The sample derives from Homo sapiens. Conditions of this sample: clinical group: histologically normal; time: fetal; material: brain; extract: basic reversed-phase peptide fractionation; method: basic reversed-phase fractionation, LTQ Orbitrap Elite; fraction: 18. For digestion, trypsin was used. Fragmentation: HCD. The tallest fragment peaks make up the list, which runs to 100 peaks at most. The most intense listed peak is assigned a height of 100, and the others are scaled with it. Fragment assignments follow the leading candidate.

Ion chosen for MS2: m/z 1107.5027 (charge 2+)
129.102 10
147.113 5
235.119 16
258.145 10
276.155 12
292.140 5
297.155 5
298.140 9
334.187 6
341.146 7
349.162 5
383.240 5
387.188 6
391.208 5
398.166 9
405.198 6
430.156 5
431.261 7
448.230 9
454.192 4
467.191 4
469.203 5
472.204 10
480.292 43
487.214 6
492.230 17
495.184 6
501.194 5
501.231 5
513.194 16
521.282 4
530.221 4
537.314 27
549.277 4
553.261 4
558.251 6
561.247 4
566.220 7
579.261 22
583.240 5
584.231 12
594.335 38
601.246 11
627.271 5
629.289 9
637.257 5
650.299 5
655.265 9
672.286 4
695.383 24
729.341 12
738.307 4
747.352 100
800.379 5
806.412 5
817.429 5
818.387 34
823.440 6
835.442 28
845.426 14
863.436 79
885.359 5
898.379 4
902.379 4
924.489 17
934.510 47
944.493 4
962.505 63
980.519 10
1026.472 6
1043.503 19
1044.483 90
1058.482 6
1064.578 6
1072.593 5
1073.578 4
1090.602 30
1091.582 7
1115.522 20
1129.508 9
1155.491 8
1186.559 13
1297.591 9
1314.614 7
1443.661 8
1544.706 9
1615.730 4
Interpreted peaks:
129.102: y1-18
147.113: y1
258.145: y2-18
276.155: y2
297.155: internal APQ
387.188: y3-18
405.198: y3
472.204: internal PASSE
492.230: y4
561.247: y5-18
579.261: y5
583.240: b6-17
601.246: internal PASSEE
650.299: y6
729.341: y7-18
747.352: y7
800.379: y8-18
818.387: y8
1026.472: y10-17
1043.503: y10
Putative peptide: (+42.01)-KGEGDAATEQAAPQAPASSEEK - 80%; alternatively K(+42.01)GEGDAATEQAAPQAPASSEEK - 5%
Localization is not certain.
Protein: Neuromodulin (GAP43, P17677)
Protein positions: 113-134
Species: Homo sapiens
Measured neutral mass: 2212.991 Da